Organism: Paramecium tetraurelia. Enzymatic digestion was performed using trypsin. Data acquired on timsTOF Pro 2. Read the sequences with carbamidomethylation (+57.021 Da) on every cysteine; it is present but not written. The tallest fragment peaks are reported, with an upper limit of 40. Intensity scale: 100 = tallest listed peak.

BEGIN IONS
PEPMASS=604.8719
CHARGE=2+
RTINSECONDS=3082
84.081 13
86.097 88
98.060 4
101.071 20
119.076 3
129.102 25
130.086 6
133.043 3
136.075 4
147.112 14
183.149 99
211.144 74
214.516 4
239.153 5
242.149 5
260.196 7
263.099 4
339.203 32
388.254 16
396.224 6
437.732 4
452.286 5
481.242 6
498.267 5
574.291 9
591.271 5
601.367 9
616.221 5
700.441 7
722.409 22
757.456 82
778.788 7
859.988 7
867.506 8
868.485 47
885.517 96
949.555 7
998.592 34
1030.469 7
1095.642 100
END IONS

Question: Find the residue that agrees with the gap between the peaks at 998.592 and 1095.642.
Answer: The interval measures 97.050 and matches proline (P), residue mass 97.053.

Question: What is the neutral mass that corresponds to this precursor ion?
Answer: Mass (neutral) 1207.729 Da, computed as (m/z − 1.00728) × 2.

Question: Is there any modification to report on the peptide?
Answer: Nope.

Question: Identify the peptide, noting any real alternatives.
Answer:
1. IPIQGVNVQLK - confident

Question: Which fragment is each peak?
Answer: 84.08 [immonium K-NH3]; 86.10 [immonium L/I]; 101.07 [immonium Q]; 129.10 [y1-H2O+]; 130.09 [y1-NH3+]; 147.11 [y1+]; 183.15 [a2+]; 211.14 [b2+]; 242.15 [int. IQ]; 260.20 [y2+]; 339.20 [int. PIQ]; 388.25 [y3+]; 396.22 [int. PIQG]; 452.29 [b4+]; 601.37 [y5+]; 700.44 [y6+]; 722.41 [b7+]; 757.46 [y7+]; 868.49 [y8-NH3+]; 885.52 [y8+]; 949.56 [b9+]; 998.59 [y9+]; 1095.64 [y10+]

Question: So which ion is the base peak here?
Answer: Peak m/z 1095.642 -> y10+: the last 10 residues (PIQGVNVQLK), charge 1+.